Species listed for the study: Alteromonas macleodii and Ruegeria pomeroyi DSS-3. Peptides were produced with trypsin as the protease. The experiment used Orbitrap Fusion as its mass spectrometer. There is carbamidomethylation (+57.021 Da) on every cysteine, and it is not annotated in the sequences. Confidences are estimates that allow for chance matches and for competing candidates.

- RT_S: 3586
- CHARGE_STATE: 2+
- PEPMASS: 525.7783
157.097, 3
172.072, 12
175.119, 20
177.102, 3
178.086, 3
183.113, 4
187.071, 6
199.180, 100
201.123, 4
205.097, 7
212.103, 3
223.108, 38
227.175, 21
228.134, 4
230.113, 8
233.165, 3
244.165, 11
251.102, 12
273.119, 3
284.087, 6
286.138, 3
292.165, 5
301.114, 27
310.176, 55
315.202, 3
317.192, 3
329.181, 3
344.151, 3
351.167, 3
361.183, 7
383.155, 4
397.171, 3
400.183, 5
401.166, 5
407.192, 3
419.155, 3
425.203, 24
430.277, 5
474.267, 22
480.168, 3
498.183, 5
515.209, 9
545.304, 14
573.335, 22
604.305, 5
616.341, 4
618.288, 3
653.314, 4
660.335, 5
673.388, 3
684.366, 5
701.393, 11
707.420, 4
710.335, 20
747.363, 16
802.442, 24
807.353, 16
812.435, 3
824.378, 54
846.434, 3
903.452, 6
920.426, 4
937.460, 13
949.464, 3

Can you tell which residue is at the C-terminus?
K = lysine.

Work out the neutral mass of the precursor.
1049.542 Da, calculated as (m/z − 1.00728) × 2.

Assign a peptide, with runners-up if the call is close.
LLNGEVDYK [very strong]

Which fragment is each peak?
int NG 172.072; int GE 187.071; a2 199.180; b2 227.175; int LN 228.134; int GEV 286.138; y2-H2O 292.165; int NGE 301.114; y2 310.176; int NGEV 400.183; int GEVD 401.166; y3-H2O 407.192; y3 425.203; y5 653.314; y6 710.335; y7-NH3 807.353; y7 824.378; y8 937.460
Probably mixed in: SYTQVLADR/2 at m/z 526.77, with y1 175.119; b2 251.102; y3 361.183; y4 474.267; y5 573.335; y6 701.393; y7 802.442